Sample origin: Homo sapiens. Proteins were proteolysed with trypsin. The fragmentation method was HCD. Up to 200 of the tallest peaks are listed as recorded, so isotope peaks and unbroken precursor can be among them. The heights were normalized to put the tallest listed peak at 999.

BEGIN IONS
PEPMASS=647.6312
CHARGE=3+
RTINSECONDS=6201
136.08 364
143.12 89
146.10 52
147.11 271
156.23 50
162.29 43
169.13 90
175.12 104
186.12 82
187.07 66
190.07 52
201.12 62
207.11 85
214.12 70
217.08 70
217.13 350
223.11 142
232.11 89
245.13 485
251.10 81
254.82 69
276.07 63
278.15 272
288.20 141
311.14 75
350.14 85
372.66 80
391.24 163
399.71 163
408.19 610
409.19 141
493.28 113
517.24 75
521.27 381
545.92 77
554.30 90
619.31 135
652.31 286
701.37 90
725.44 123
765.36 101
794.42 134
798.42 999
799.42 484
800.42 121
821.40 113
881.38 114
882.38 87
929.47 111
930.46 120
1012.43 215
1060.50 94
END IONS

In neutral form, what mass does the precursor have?
1939.872 Da = 3 × (m/z − 1.00728).

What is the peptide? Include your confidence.
  GKDAM[Oxidation]QSFMMPFYLMK (0.98)

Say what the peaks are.
- 798.42: y6
- 408.19: int PFY
- 799.42: y6 M+1
- 521.27: int PFYL
- 136.08: imm Y
- 652.31: int PFYLM
- 278.15: y2
- 147.11: y1
- 1012.43: b9
- 391.24: y3
- 399.71: y6 2+
- 409.19: int PFY M+1
- 881.38: b8
- 929.47: y7
- 1060.50: y8
- 554.30: y4
- 701.37: y5
- 882.38: b8 M+1
- 186.12: b2

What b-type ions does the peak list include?
b2, b8 and b9.

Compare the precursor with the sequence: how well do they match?
A theoretical m/z of 647.6308 puts the error at +0.7 ppm.